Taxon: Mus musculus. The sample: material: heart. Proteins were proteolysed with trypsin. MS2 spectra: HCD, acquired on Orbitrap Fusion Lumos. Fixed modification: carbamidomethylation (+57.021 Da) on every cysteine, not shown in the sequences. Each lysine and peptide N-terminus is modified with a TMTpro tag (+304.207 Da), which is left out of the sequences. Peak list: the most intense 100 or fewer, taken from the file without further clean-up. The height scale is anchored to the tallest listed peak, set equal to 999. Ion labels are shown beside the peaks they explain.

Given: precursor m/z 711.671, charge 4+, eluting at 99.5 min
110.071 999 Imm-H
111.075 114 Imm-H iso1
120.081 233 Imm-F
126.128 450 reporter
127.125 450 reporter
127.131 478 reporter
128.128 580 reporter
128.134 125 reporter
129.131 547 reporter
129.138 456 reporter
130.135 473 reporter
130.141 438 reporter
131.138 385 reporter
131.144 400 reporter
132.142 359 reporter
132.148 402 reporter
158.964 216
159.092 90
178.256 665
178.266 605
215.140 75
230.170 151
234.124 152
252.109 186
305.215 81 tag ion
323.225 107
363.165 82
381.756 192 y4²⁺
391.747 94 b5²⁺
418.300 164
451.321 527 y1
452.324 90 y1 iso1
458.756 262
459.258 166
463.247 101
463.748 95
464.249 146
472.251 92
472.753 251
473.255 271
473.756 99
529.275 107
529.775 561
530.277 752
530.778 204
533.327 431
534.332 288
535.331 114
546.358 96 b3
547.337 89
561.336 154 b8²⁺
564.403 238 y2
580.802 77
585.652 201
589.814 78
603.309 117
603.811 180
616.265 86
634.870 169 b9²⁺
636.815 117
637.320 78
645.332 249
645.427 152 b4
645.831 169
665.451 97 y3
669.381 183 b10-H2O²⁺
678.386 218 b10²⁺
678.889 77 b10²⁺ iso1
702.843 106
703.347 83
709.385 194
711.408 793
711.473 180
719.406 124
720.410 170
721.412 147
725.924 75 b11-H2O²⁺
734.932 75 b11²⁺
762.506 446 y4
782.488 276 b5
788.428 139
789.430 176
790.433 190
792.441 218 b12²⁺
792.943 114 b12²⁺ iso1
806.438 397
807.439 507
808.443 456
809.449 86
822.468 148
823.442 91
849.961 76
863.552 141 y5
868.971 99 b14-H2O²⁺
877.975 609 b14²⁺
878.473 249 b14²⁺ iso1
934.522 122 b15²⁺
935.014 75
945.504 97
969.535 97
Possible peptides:
- GIAVHPELFSIDNGLLTPTLK, 0.98
Molecular formula: C119[13C]14H217N27[15N]4O36 | Monoisotopic mass: 2842.6454 Da | Explained intensity: 49% | Bonds covered: 15 of 20 | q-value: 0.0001 | From protein: Long-chain-fatty-acid--CoA ligase 1 (Acsl1, P41216) | Position in protein: 656-676 | Observed mass: 2842.655 Da | Stretches of unproven order: G1-A3, P6-L8, N13-G14